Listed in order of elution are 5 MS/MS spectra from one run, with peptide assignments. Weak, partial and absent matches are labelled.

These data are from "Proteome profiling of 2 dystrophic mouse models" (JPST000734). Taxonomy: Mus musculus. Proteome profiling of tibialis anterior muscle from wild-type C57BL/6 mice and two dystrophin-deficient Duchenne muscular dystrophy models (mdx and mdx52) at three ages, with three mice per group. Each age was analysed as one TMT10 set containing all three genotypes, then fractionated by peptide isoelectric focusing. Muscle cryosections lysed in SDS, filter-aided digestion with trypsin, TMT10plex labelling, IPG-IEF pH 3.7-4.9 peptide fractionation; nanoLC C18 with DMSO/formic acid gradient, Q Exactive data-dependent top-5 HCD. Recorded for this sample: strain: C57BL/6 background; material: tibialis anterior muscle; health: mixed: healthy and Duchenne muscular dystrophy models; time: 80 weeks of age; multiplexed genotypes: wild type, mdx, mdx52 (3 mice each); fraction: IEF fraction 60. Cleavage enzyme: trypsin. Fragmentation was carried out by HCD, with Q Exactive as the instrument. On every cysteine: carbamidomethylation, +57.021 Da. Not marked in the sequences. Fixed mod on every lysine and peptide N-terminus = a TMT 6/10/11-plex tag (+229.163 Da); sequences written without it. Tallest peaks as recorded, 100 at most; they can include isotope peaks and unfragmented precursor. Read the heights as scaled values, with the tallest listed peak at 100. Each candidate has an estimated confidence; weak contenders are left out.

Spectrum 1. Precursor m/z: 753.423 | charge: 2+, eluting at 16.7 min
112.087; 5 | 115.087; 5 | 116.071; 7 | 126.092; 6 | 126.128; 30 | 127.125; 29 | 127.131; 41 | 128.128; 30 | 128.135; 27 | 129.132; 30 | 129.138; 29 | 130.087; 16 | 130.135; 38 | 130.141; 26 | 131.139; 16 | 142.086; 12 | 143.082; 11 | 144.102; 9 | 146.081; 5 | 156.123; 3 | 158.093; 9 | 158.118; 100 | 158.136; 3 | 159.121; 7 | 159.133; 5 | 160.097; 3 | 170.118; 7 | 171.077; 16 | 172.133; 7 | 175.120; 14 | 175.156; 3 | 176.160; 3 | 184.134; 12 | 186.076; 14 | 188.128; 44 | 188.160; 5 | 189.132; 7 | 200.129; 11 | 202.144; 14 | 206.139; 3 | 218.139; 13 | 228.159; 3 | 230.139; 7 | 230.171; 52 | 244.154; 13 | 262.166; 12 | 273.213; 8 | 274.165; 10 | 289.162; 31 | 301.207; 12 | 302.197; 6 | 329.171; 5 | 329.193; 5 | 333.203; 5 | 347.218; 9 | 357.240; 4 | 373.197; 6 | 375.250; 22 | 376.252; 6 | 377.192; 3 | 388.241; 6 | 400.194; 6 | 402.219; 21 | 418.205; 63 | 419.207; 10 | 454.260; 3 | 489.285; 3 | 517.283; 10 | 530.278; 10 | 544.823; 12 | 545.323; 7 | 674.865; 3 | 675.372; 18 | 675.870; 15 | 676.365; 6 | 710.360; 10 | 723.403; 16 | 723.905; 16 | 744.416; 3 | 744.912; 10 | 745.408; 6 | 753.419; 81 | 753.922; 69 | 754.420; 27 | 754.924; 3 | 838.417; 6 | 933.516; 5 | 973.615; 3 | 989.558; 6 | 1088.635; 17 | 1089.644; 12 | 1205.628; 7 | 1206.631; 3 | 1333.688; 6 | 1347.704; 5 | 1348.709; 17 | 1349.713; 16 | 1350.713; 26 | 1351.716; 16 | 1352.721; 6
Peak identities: 112.087 = imm R-NH3, 126.128 = reporter ion, 127.125 = reporter ion, 127.131 = reporter ion, 128.128 = reporter ion, 128.135 = reporter ion, 129.132 = reporter ion, 129.138 = reporter ion, 130.135 = reporter ion, 130.141 = reporter ion, 131.139 = reporter ion, 158.093 = y1-NH3, 175.120 = y1, 230.171 = intact tag, 273.213 = a1, 289.162 = y3, 301.207 = b1, 388.241 = b2, 400.194 = y4-H2O, 418.205 = y4, 419.207 = y4 iso1, 489.285 = a3, 517.283 = b3, 544.823 = b6++, 545.323 = b6++ iso1, 744.416 = p-H2O++, 744.912 = p-NH3++, 745.408 = p-NH3++ iso1, 753.419 = p++, 753.922 = p++ iso1, 754.420 = p++ iso2, 754.924 = p++ iso3, 973.615 = b5, 989.558 = y7, 1088.635 = b6, 1089.644 = b6 iso1, 1205.628 = y9, 1206.631 = y9 iso1
Interpretation: ASEVKDEGGR (prob. 99%)
Modified residues: only the fixed ones
Order not shown by the fragments: V4-K5

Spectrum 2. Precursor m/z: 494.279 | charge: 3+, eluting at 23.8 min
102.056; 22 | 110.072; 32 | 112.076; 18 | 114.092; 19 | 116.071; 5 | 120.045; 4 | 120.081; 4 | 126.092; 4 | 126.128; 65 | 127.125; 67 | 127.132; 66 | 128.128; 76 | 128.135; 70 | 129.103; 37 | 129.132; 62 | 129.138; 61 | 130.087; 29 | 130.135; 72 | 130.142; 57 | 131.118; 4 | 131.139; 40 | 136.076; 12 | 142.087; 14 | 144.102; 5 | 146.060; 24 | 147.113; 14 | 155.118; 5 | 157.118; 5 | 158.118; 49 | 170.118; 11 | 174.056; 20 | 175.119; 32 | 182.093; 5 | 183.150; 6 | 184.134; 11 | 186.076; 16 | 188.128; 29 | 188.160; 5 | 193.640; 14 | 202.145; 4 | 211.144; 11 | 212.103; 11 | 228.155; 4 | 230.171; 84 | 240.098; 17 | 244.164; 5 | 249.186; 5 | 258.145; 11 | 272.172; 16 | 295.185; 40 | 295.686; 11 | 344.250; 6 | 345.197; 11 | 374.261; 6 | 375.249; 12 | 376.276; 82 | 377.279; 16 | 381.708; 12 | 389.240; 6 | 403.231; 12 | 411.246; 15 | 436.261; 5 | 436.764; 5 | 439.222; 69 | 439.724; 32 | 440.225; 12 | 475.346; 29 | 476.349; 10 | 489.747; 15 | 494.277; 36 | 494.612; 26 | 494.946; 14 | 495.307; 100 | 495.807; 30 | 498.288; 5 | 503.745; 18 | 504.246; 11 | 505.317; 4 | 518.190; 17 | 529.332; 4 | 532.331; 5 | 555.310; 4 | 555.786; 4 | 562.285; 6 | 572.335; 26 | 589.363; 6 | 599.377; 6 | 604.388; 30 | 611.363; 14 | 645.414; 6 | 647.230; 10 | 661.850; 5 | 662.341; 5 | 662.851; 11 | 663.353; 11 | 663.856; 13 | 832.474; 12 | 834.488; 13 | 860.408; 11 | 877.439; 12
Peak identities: 102.056 = imm E, 126.128 = reporter ion, 127.125 = reporter ion, 127.132 = reporter ion, 128.128 = reporter ion, 128.135 = reporter ion, 129.132 = reporter ion, 129.138 = reporter ion, 130.135 = reporter ion, 130.142 = reporter ion, 131.139 = reporter ion, 193.640 = b1++, 230.171 = intact tag, 376.276 = y1, 377.279 = y1 iso1, 381.708 = b4++, 439.222 = b5++, 439.724 = b5++ iso1, 440.225 = b5++ iso2, 475.346 = y2, 476.349 = y2 iso1, 494.277 = p+++, 494.612 = p+++ iso1, 494.946 = p+++ iso2, 503.745 = b6++, 504.246 = b6++ iso1, 604.388 = y3, 860.408 = b5-NH3, 877.439 = b5
Interpretation: RW(+31.99)GTDEVK (prob. 85%)
Modified residues: dioxidation on W2
Order not shown by the fragments: W2-T4

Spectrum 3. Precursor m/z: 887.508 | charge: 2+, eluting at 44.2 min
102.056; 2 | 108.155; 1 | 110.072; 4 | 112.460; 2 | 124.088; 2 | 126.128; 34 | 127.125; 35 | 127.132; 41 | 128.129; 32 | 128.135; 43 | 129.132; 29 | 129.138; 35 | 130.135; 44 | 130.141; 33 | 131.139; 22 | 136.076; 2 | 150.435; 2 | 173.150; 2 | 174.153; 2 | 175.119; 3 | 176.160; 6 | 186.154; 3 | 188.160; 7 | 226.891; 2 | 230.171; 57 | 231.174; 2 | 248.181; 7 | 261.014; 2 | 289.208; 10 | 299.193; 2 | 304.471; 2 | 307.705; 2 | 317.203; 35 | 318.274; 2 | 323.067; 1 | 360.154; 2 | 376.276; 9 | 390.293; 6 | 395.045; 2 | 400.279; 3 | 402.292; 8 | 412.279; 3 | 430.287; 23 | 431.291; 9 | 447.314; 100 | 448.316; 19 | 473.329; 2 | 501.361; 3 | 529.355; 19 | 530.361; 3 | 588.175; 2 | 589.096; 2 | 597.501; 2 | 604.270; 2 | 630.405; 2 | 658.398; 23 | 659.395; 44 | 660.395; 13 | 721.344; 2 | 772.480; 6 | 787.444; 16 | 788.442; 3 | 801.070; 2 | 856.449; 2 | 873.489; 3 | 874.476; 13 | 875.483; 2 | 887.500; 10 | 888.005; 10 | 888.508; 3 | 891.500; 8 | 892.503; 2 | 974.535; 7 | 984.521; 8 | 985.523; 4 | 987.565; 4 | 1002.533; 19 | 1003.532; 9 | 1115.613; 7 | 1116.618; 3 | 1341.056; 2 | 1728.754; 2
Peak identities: -
Interpretation: no reliable match

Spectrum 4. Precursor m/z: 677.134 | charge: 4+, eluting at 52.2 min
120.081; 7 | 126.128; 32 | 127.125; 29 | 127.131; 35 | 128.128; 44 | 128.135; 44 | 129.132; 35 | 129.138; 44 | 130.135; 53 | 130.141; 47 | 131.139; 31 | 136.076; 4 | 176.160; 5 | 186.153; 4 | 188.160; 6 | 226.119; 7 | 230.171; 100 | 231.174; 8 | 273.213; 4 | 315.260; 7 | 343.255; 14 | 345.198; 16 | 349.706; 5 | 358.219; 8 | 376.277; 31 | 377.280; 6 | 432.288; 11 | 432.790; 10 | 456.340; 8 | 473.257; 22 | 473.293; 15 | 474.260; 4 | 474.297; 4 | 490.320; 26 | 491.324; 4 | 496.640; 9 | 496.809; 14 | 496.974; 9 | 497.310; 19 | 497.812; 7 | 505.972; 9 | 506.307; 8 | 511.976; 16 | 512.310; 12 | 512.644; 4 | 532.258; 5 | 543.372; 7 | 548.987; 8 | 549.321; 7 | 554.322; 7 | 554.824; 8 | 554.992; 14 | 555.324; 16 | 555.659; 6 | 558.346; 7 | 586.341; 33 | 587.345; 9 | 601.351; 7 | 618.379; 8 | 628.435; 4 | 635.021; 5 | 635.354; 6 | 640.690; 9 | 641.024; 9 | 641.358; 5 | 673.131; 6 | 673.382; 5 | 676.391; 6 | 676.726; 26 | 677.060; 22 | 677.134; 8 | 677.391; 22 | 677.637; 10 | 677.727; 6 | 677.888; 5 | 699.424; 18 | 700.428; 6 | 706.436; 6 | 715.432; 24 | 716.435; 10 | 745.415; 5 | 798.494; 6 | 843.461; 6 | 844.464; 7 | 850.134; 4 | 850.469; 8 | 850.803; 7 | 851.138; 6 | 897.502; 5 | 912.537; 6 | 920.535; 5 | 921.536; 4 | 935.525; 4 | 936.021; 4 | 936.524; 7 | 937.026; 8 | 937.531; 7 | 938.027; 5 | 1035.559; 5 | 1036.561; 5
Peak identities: 126.128 = reporter ion, 127.125 = reporter ion, 127.131 = reporter ion, 128.128 = reporter ion, 128.135 = reporter ion, 129.132 = reporter ion, 129.138 = reporter ion, 130.135 = reporter ion, 130.141 = reporter ion, 131.139 = reporter ion, 230.171 = intact tag, 231.174 = intact tag iso1, 345.198 = b1, 349.706 = y4-NH3++, 358.219 = y4++, 376.277 = y1, 377.280 = y1 iso1, 473.257 = b2, 473.293 = y2-NH3, 474.260 = b2 iso1, 474.297 = y2-NH3 iso1, 490.320 = y2, 491.324 = y2 iso1, 558.346 = a3, 586.341 = b3, 587.345 = b3 iso1, 601.351 = y3-NH3, 618.379 = y3, 677.134 = p++++, 677.391 = p++++ iso1, 677.637 = p++++ iso2, 677.888 = p++++ iso3, 699.424 = b4, 700.428 = b4 iso1, 715.432 = y4, 716.435 = y4 iso1, 798.494 = b5, 897.502 = y11++, 912.537 = b6
Interpretation: DQLIVNLLKEEQAPQNK, carrying a calcium ion in place of two protons (+37.947 Da) at an undetermined site (prob. 90%)

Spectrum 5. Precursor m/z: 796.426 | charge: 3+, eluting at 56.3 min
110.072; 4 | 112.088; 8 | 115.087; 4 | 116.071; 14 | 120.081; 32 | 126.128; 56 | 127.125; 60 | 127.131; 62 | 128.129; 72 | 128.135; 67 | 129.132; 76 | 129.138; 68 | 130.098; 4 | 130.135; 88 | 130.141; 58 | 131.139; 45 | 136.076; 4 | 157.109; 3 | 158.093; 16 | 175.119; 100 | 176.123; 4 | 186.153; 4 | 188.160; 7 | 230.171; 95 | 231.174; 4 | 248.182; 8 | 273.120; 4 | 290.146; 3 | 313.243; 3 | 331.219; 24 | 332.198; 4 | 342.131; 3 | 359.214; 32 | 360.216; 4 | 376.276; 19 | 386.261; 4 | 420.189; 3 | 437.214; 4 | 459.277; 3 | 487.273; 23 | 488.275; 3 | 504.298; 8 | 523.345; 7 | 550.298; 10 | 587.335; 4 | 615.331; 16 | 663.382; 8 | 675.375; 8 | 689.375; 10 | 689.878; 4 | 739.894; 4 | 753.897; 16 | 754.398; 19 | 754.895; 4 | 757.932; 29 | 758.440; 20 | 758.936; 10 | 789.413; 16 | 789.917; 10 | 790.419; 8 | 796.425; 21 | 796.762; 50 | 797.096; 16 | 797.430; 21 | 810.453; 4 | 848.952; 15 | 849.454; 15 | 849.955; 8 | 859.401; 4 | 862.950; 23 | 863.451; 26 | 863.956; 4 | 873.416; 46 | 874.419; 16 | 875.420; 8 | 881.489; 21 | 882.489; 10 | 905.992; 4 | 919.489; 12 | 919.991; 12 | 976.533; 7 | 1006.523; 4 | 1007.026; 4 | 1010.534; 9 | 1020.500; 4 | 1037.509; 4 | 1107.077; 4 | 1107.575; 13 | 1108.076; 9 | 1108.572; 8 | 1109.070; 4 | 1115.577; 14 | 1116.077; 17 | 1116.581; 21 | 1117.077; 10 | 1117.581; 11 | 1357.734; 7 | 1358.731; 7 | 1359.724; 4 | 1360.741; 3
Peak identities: 112.088 = imm R-NH3, 120.081 = imm F, 126.128 = reporter ion, 127.125 = reporter ion, 127.131 = reporter ion, 128.129 = reporter ion, 128.135 = reporter ion, 129.132 = reporter ion, 129.138 = reporter ion, 130.135 = reporter ion, 130.141 = reporter ion, 131.139 = reporter ion, 157.109 = y1-H2O, 158.093 = y1-NH3, 175.119 = y1, 176.123 = y1 iso1, 230.171 = intact tag, 231.174 = intact tag iso1, 273.120 = y2-NH3, 290.146 = y2, 331.219 = a1, 332.198 = y5++, 359.214 = b1, 360.216 = b1 iso1, 420.189 = y3-NH3, 437.214 = y3, 459.277 = a2, 487.273 = b2, 488.275 = b2 iso1, 550.298 = y4, 587.335 = a3, 615.331 = b3, 663.382 = y5, 689.375 = b7++, 689.878 = b7++ iso1, 753.897 = b8++, 754.398 = b8++ iso1, 754.895 = b8++ iso2, 757.932 = y10++, 758.440 = y10++ iso1, 758.936 = y10++ iso2, 789.413 = b9++, 789.917 = b9++ iso1, 790.419 = b9++ iso2, 796.425 = p+++, 796.762 = p+++ iso1, 797.096 = p+++ iso2, 797.430 = p+++ iso3, 810.453 = y6, 862.950 = b10++, 863.451 = b10++ iso1, 863.956 = b10++ iso2, 873.416 = b5, 874.419 = b5 iso1, 875.420 = b5 iso2, 881.489 = y7, 882.489 = y7 iso1, 919.489 = b11++, 919.991 = b11++ iso1, 1006.523 = y14-NH3++, 1007.026 = y14-NH3++ iso1, 1010.534 = y8, 1107.077 = b14++
Interpretation: EQQE(+14.02)DFKEAFLLFDR (prob. 70%); or EQQED(+14.02)FKEAFLLFDR (prob. 15%)